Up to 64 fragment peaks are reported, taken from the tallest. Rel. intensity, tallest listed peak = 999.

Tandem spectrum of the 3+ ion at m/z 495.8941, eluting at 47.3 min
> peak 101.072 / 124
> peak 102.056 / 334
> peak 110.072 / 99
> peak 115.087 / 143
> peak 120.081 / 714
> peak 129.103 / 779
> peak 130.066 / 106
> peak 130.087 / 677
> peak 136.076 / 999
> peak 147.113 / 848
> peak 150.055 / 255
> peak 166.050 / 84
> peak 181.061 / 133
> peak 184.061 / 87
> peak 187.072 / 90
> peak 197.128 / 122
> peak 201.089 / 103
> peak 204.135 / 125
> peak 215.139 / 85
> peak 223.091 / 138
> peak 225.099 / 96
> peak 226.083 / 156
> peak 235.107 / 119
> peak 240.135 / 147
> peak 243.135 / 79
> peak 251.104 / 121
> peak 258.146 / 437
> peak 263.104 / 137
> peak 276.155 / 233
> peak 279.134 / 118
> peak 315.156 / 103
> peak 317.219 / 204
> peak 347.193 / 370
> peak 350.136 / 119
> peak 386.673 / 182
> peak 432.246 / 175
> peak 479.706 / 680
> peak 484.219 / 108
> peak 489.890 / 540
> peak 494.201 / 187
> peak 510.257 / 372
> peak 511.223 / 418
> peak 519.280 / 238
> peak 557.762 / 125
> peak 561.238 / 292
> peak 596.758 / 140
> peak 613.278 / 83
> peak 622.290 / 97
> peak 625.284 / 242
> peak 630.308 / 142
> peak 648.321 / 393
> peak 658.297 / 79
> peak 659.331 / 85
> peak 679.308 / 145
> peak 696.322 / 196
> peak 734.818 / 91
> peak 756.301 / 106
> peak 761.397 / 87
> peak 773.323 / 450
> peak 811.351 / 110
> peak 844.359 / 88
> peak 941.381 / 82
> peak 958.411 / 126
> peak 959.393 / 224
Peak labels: a1 at 101.072, imm(E) at 102.056, imm(F) at 120.081, y1-H2O at 129.103, y2-NH3^2 at 130.066, y1-NH3 at 130.087, imm(Y) at 136.076, y1 at 147.113, int(DA) at 187.072, int(AE) at 201.089, b2-H2O at 225.099, b2-NH3 at 226.083, int(YA) at 235.107, y2-H2O at 258.146, int(FD) at 263.104, y2 at 276.155, y3 at 347.193, int(ADY) at 350.136, b6-H2O^2 at 386.673, y8^2 at 479.706, parent-H2O^3 at 489.890, y4 at 510.257, b4-NH3 at 511.223, y9^2 at 557.762, b9-H2O^2 at 561.238, b10-H2O^2 at 596.758, y10-H2O^2 at 613.278, y10^2 at 622.290, y5 at 625.284, b5-NH3 at 658.297, y11^2 at 679.308, y6 at 696.322, b6-NH3 at 773.323, y7 at 811.351, b7-NH3 at 844.359, y8-NH3 at 941.381, y8 at 958.411, b8-NH3 at 959.393
Proposed peptides:
* QNERFDADYAEK - 99%
Chemical formula: C63H92N18O24
Calculated mass: 1484.6532 Da
Precursor mass error: +4.9 ppm
Explained intensity: 75%
Measured neutral mass: 1484.660 Da
Order not fixed by the main ion series: none

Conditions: Taxon: Homo sapiens. Experimental condition: method: Q Exactive, LC-MS/MS. How were the ions fragmented? By HCD.